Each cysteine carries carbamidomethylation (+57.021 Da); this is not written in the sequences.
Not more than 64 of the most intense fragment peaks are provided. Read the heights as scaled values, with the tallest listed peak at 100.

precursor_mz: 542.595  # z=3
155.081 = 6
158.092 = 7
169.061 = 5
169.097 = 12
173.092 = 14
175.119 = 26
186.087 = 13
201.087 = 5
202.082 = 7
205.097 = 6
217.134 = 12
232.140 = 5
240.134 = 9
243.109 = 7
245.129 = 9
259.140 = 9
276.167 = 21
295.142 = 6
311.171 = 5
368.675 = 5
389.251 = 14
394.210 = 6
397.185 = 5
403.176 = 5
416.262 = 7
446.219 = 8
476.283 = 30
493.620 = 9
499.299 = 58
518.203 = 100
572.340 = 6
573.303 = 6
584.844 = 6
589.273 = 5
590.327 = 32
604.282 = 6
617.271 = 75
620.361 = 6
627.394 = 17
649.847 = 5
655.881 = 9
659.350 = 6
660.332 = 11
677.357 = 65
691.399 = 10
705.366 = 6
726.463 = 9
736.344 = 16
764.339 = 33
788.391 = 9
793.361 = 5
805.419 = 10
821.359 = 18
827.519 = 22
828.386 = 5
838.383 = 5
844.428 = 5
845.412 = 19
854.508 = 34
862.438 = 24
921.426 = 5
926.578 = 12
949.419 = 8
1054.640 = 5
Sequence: MRDDVFGQSNSLTR - 0.99
Explained intensity: 63%
Cleavages seen: 11 of 13
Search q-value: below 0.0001
Protein: Tetratricopeptide repeat protein 38 (SPO2887, Q5LPG1)
Protein positions: 1-14
Observed mass: 1624.763 Da
Order taken from the database: M1-D3
Assignments:
b4+ 518.203
b5+ 617.271
y6+ 677.357
b6+ 764.339
y5+ 590.327
y4+ 476.283
y1+ 175.119
y8+ 862.438
y2+ 276.167
y8-NH3+ 845.412
b7+ 821.359
a6+ 736.344
y3+ 389.251
internal GQ 186.087
y6-NH3+ 660.332
y7+ 805.419
y2-NH3+ 259.140
y7-NH3+ 788.391
b8+ 949.419
y1-NH3+ 158.092
internal SN 202.082
y6-H2O+ 659.350
y5-NH3+ 573.303
internal FG 205.097
y7-H2O++ 394.210
b3+ 403.176
y8-H2O+ 844.428
a8+ 921.426
a5+ 589.273
a7+ 793.361

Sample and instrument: Organisms in this study: Alteromonas macleodii and Ruegeria pomeroyi DSS-3. Conditions of this sample: strain: DSS-3; material: cells; medium: glucose + acetate. Protease: trypsin. Measured on Orbitrap Fusion.